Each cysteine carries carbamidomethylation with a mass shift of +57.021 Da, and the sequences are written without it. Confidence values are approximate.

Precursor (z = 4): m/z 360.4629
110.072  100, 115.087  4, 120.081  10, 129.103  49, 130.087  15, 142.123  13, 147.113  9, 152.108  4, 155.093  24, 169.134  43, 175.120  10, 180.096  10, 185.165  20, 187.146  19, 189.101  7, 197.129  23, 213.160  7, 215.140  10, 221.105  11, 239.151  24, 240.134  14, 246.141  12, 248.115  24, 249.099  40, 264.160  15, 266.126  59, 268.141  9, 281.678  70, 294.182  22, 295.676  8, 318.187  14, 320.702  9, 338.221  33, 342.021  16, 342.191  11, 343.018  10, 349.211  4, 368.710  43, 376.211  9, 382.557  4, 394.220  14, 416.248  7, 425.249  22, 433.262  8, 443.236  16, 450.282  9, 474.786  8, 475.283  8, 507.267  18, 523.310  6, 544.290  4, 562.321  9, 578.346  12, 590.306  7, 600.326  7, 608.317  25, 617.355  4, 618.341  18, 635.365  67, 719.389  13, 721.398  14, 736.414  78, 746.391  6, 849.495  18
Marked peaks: Imm-H 110.072; y6 736.414; y5 635.365; b2 266.126; y1-H2O 129.103; internal PV-CO 169.134; y6++ 368.710; b2-NH3 249.099; b2-H2O 248.115; internal PV 197.129; y7++ 425.249; y2 294.182; internal VL-CO 185.165; internal LT-CO 187.146; y7 849.495; y5-NH3 618.341; internal TGQR 443.236; y1-NH3 130.087; b3 394.220; y5++ 318.187; y6-NH3 719.389; y4 578.346; b4++ 246.141; internal GQR 342.191; Imm-F 120.081; internal LT 215.140; y3 450.282; y1 147.113; b3-H2O 376.211; b5++ 295.676; y3-NH3 433.262; y8++ 474.786; b3-NH3++ 189.101; y7-H2O++ 416.248; internal VL 213.160; y9++ 523.310; b10+++ 382.557; y9+++ 349.211
Leading candidate: HQKPVLTGQRFK
Est. probability: 0.99
Modified residues: none; Matched intensity: 69%; Species: Homo sapiens; Observed mass: 1437.822 Da; Order not shown by the fragments: H1-Q2

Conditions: Sample organism: Homo sapiens. Cleaved with trypsin. The technique used to fragment the peptides was HCD.